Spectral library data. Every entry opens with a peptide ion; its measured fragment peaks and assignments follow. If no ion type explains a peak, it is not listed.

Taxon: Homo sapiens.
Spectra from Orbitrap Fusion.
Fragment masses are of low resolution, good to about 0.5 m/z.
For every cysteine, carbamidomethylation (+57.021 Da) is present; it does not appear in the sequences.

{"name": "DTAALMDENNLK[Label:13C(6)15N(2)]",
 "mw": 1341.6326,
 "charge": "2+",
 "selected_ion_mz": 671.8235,
 "ions": [[137.09,885,"y1-H2O"],[155.07,566,"y1"],[189.04,287,"a2"],[199.00,849,"b2-H2O"],[217.09,388,"b2"],[268.17,377,"y2"],[270.10,999,"b3-H2O"],[288.05,666,"b3"],[341.08,242,"b4-H2O"],[359.10,596,"b4"],[454.10,240,"b5-H2O"],[496.21,257,"y4"],[625.37,442,"y5"],[662.44,513,"parent-H2O 2+"],[740.30,503,"y6"],[871.31,918,"y7"],[872.41,311,"y7 isotope"],[984.43,551,"y8"],[985.46,268,"y8 isotope"],[1055.40,355,"y9"],[1056.43,232,"y9 isotope"],[1108.55,217,"y10-H2O"]]}
Reliability: very high

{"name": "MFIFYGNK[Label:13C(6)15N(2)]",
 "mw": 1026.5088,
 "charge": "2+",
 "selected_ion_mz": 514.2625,
 "ions": [[120.10,856,"imm(F)"],[136.05,189,"imm(Y)"],[137.10,420,"y1-H2O"],[155.11,139,"y1"],[245.09,62,"y4 2+"],[251.10,999,"a2"],[261.10,205,"b2-H2O"],[269.09,129,"y2"],[279.07,229,"b2"],[326.13,309,"y3"],[489.19,379,"y4"],[490.21,71,"y4 isotope"],[539.38,62,"b4"],[636.36,346,"y5"],[637.27,89,"y5 isotope"],[749.34,252,"y6"],[750.40,106,"y6 isotope"],[896.39,117,"y7"],[897.43,63,"y7 isotope"]]}
Reliability: very high

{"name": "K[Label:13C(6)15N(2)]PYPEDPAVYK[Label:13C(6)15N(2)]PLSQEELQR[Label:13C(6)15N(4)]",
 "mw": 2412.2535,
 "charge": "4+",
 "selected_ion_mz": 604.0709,
 "ions": [[185.07,267,"y1"],[199.19,214,"b3 2+"],[234.11,160,"b2"],[248.05,387,"b4 2+"],[313.19,145,"y2"],[379.15,184,"b3-H2O"],[397.31,240,"b3"],[406.67,135,"y6 2+"],[426.28,286,"y3"],[555.29,471,"y4"],[556.25,129,"y4 isotope"],[623.45,280,"y10 2+ or b5"],[684.34,251,"y5"],[685.32,147,"y5 isotope"],[720.34,257,"b6-H2O"],[738.33,831,"b6"],[739.38,298,"b6 isotope"],[812.44,999,"y6"],[813.40,325,"y6 isotope"],[838.36,200,"y14 2+"],[899.39,210,"y7"],[906.41,238,"b8"],[1109.47,720,"y9"],[1110.51,541,"y9 isotope"]]}
Reliability: very high

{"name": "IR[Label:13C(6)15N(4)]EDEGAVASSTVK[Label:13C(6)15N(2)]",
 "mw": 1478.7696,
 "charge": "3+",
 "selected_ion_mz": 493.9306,
 "ions": [[137.08,221,"y1-H2O"],[155.08,305,"y1"],[254.16,201,"y2"],[262.24,57,"b2-H2O"],[355.25,136,"y3"],[381.20,58,"a3"],[409.27,51,"b3"],[442.25,140,"y4"],[524.24,278,"b4"],[525.21,111,"b4 isotope"],[529.29,518,"y5"],[530.30,92,"y5 isotope"],[582.29,93,"y6-H2O"],[600.29,859,"y6"],[601.28,238,"y6 isotope"],[625.30,73,"a5"],[653.28,123,"b5"],[692.28,117,"b6-H2O"],[699.38,243,"y7"],[700.39,95,"y7 isotope"],[710.26,659,"b6"],[711.28,265,"b6 isotope"],[781.33,999,"b7"],[782.34,428,"b7 isotope"],[880.39,128,"b8"],[881.35,53,"b8 isotope"]]}
Reliability: very high